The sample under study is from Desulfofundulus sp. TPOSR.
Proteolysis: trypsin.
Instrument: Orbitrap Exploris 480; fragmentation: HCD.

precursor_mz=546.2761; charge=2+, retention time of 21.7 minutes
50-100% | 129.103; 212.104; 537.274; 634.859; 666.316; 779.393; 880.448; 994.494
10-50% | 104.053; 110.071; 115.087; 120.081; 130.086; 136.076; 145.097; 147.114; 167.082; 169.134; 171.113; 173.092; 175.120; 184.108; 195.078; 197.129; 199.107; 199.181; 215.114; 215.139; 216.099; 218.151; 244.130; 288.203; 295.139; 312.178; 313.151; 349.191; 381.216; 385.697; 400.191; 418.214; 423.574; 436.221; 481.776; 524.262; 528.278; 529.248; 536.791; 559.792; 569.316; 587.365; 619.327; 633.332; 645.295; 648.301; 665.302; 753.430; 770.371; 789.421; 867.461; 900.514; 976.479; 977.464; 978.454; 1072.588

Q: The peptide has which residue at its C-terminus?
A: It is lysine (K).

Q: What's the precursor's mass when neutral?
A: 1090.538 Da; that is (m/z − 1.00728) times 2.

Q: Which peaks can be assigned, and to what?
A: y1 = 147.114 | y2 = 218.151 | y3 = 349.191 | y4 = 436.221 | y5 = 537.274 | y6 = 666.316 | y7 = 779.393 | y8 = 880.448 | y9 = 994.494 | b2 = 212.104 | b3 = 313.151 | y1-H2O = 129.103 | y1-NH3 = 130.086 | y4-H2O = 418.214 | y6-H2O = 648.301 | y9-H2O = 976.479 | y9-NH3 = 977.464 | b2-NH3 = 195.078 | b3-H2O = 295.139 | a2 = 184.108 | TL-H2O internal = 197.129 | TL internal = 215.139 | NT internal = 216.099 | immonium M = 104.053

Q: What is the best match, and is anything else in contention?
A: PNTLETSMAK, near certain, 99%

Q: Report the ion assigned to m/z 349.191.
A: Peak at m/z 349.191, assigned y3: the last 3 residues (MAK), charge 1+.

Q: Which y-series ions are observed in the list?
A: y1, y2, y3, y4, y5, y6, y7, y8 and y9.

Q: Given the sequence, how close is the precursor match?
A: Referenced to the computed m/z of 546.2737, the error is +4.4 ppm.